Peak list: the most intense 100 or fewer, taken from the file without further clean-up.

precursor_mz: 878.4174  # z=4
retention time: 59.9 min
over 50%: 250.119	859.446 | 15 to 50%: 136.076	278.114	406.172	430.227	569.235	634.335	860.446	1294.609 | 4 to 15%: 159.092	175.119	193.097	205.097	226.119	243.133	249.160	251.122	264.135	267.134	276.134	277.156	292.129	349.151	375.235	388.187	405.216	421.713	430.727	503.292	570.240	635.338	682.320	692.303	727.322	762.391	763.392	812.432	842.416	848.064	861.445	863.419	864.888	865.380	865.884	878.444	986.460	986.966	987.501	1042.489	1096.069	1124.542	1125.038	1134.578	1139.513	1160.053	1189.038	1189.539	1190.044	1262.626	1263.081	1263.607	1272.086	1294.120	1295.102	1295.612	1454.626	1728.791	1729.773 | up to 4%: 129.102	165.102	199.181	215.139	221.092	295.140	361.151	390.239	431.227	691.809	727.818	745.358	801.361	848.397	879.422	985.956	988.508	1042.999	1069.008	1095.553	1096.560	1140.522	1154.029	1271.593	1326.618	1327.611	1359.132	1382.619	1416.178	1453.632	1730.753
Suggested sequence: [Carbamidomethyl]-GYQYLLEPGDFRHWNEWGAFQPQMQSLR (75%)
Explained peaks:
ion	m/z
immonium Y	136.076
immonium W	159.092
y1	175.119
internal LE-CO	215.139
internal QP	226.119
internal LE	243.133
internal YL-CO	249.160
a2	250.119
a2 M+1	251.122
internal YQ-CO	264.135
internal FQ	276.134
internal YL	277.156
b2	278.114
internal YQ	292.129
y3	375.235
internal YLL	390.239
internal QYL	405.216
b3	406.172
y7-NH3++	421.713
y7++	430.227
y7++ M+1	430.727
y7++ M+2	431.227
y4	503.292
b4	569.235
b4 M+1	570.240
y5	634.335
y5 M+1	635.338
b5	682.320
y6-NH3	745.358
y6	762.391
y6 M+1	763.392
y7-NH3	842.416
y7	859.446
y7 M+1	860.446
y7 M+2	861.445
y8	987.501
y8 M+1	988.508
y9	1134.578
b19++	1189.038
b19++ M+1	1189.539
b19++ M+2	1190.044
y11	1262.626
y21++	1294.120
b21++	1326.618

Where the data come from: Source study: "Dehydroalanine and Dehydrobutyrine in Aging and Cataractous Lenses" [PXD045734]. The analysed material came from Homo sapiens. Recorded for this sample: material: lens fiber cells; extract: urea-insoluble fraction; lens region: outer nucleus. Digestion: trypsin. Fragment spectra were generated by HCD and measured on Q Exactive.